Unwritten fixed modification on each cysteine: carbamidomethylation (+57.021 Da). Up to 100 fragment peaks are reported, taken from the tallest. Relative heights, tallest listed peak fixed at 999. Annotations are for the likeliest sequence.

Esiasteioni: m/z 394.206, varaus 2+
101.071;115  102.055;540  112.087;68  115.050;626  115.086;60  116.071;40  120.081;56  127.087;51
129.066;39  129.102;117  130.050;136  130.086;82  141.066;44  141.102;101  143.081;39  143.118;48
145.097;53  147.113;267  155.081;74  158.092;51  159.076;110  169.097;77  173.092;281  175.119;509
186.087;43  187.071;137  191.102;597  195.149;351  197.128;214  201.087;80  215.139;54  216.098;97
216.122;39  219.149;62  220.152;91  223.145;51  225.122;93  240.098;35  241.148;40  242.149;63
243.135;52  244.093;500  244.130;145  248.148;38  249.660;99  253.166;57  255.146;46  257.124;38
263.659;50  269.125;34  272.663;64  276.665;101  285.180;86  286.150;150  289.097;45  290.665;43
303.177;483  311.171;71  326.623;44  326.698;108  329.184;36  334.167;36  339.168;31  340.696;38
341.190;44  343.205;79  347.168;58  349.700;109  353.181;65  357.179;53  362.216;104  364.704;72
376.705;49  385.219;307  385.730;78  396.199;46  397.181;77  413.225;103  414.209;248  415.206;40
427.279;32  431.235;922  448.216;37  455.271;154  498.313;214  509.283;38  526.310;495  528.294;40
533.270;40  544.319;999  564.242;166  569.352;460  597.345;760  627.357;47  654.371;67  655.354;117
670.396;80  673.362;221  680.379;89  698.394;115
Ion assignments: 175.119 (y1 +R); 303.177 (y2 +Q); 431.235 (y3 +Q); 544.319 (y4 +L); 272.663 (y4++); 673.362 (y5 +E); 115.050 (b2 +GG); 244.093 (b3 +E); 357.179 (b4 +L); 158.092 (y1-NH3); 286.150 (y2-NH3); 413.225 (y3-H2O); 414.209 (y3-NH3); 526.310 (y4-H2O); 655.354 (y5-H2O); 339.168 (b4-H2O); 216.098 (a3); 329.184 (a4); 101.071 (imm Q); 102.055 (imm E); 112.087 (imm R-NH3)
Possible peptides: {"GGELQQR": "secure, 99%"}
PTMs: none; Elemental formula: C31H54N12O12; Theoretical neutral mass: 786.3984 Da; Intensity explained: 44%; Taxon: Marchantia polymorpha; Precursor neutral mass: 786.397 Da; Residues whose order the peaks leave open: none

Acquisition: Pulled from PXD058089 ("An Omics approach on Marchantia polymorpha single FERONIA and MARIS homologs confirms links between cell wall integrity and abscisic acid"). Biological source: Marchantia polymorpha. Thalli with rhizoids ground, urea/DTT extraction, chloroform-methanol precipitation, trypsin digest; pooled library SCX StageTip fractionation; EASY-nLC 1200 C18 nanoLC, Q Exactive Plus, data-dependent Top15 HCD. Recorded for this sample: run type: fraction series; material: thallus with rhizoids; pooled conditions: Tak-1, Tak-2, Mpfer-1, Mpmri-1; extract: strong cation exchange fractionation; fraction: SCX fraction 5. enzyme=trypsin. The measurements used Q Exactive Plus as the mass spectrometer and HCD for fragmentation.